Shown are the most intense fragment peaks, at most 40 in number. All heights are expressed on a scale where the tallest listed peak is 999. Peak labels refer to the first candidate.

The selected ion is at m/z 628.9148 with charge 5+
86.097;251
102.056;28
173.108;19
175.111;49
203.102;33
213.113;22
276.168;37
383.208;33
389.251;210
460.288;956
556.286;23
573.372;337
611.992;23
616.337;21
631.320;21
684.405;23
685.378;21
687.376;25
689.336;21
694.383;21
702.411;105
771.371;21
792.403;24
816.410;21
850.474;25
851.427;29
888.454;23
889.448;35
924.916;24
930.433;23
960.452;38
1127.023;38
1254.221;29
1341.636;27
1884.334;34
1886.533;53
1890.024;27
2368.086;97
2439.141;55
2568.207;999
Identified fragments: 2568.21 b25, 460.29 y4, 573.37 y5, 86.10 imm. L/I, 389.25 y3, 702.41 y6, 2368.09 b23, 2439.14 b24, 175.11 a2, 1127.02 b22++, 276.17 y2, 203.10 b2, 102.06 imm. E, 684.41 y6-H2O, 685.38 y6-NH3
Assignment: TTIGFGSPNKQGKEDC[Carbamidomethyl]HGAPLGDAEIALTR (fairly confident, 90%)
Molecular formula: C133H214N40O46S
Precursor mass error: +0.6 ppm

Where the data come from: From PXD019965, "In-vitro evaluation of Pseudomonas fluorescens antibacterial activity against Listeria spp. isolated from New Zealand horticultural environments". The sample material stems from Pseudomonas fluorescens. Pseudomonas fluorescens isolates from an apple packhouse that inhibit Listeria on solid media were profiled by whole-cell lysate proteomics to compare secretion system proteins, especially the type VI secretion system, among strains. Four strains were analysed. Conditions of this sample: material: cells; medium: BHI broth; time: 24 h growth; extract: whole-cell lysate, tryptic digest. Digestion was done with trypsin. Spectra were acquired on TripleTOF 6600.